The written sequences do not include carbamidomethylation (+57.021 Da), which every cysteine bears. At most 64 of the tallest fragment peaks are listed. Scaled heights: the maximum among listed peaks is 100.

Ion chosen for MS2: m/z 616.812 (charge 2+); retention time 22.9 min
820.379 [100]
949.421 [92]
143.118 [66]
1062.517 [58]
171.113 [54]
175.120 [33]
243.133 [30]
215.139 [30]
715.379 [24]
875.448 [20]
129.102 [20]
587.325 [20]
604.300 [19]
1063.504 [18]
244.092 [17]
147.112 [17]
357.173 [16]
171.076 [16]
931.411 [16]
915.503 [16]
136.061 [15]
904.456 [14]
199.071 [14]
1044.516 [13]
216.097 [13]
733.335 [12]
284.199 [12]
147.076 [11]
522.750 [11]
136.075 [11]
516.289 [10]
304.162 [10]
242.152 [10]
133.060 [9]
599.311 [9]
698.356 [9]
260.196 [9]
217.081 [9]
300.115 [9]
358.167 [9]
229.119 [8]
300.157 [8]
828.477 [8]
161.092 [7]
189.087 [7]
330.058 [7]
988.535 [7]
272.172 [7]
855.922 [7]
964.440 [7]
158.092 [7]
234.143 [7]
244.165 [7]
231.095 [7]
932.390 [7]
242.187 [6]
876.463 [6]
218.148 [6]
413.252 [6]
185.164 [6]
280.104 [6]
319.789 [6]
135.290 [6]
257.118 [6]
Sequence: AVIESENSVER (prob. 99%)
Calculated mass: 1231.6044 Da
Intensity explained: 61%
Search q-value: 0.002
Order not fixed by the main ion series: A1-V2, N7-V9
Explained peaks: 175.120 y1 | 304.162 y2 | 604.300 y5 | 733.335 y6 | 820.379 y7 | 949.421 y8 | 1062.517 y9 | 171.113 b2 | 284.199 b3 | 158.092 y1-NH3 | 358.167 y6-H2O++ | 931.411 y8-H2O | 932.390 y8-NH3 | 1044.516 y9-H2O | 522.750 y9-H2O++ | 143.118 a2 | 189.087 internal ES-CO | 199.071 internal ES-H2O | 215.139 internal IE-CO | 216.097 internal EN-CO | 217.081 internal ES | 229.119 internal VE | 243.133 internal IE | 244.092 internal EN

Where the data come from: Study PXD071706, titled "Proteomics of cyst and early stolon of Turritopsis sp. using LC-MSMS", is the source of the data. Proteomic comparison of mechanical injury-induced cysts and early stolons of the immortal jellyfish Turritopsis sp., focusing on extracellular signal sensing and translation initiation. Three biological replicates of each stage were analysed label-free. Sample conditions: organism: Turritopsis sp; material: early stolon; treatment: mechanical injury. The proteins had been digested by trypsin. Spectra from LTQ Orbitrap, fragmentation method HCD.